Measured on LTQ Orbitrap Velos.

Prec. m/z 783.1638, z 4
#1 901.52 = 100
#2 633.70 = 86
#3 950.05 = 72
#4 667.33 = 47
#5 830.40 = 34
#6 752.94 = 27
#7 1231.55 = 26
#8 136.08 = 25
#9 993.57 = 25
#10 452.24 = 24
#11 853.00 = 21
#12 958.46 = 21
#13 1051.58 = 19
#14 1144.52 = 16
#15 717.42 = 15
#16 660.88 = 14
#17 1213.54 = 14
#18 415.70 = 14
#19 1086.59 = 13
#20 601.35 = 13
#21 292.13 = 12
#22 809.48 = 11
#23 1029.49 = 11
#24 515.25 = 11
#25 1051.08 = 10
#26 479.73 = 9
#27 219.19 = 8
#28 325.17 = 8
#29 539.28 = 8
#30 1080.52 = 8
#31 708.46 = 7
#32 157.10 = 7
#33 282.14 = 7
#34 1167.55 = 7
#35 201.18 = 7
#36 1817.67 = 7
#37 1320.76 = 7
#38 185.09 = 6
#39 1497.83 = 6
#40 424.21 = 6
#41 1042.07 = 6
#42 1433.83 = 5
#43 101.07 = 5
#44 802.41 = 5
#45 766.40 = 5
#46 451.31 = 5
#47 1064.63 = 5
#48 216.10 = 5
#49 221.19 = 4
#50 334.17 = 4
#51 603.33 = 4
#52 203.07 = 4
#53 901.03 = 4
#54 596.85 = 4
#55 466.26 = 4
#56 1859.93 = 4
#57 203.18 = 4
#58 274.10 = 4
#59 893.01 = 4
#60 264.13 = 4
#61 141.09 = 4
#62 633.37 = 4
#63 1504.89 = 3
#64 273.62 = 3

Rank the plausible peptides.
#1 (itraq8)-M(ox)SQYQADSPPSLALQQQIDRTK(itraq8) (99%)

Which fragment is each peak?
101.07: Imm-Q, 136.08: Imm-Y, 157.10: int. SP-CO, 185.09: int. SP, 203.07: int. DS, 216.10: int. SQ, 264.13: int. QY-CO, 274.10: int. ADS, 282.14: int. SPP, 292.13: int. QY, 451.31: y1, 452.24: b1, 466.26: int. PPSLA, 539.28: b2, 596.85: y7²⁺, 601.35: y13³⁺, 603.33: b3-CH4SO, 633.70: y14³⁺, 660.88: y8²⁺, 667.33: b3, 708.46: y3, 717.42: y9²⁺, 752.94: y10²⁺, 766.40: b4-CH4SO, 802.41: a4, 809.48: y11²⁺, 830.40: b4, 853.00: y12²⁺, 893.01: y13-NH3²⁺, 901.52: y13²⁺, 950.05: y14²⁺, 958.46: b5, 993.57: y15²⁺, 1029.49: b6, 1042.07: y16-H2O²⁺, 1051.08: y16²⁺, 1051.58: y16²⁺ M+1, 1064.63: y6, 1080.52: b7-CH4SO, 1086.59: y17²⁺, 1144.52: b7, 1167.55: b8-CH4SO, 1213.54: b8-H2O, 1231.55: b8, 1320.76: y8, 1433.83: y9

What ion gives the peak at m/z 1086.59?
Assignment for m/z 1086.59: y17²⁺, i.e. the last 17 residues (ADSPPSLALQQQIDRTK), charge 2+.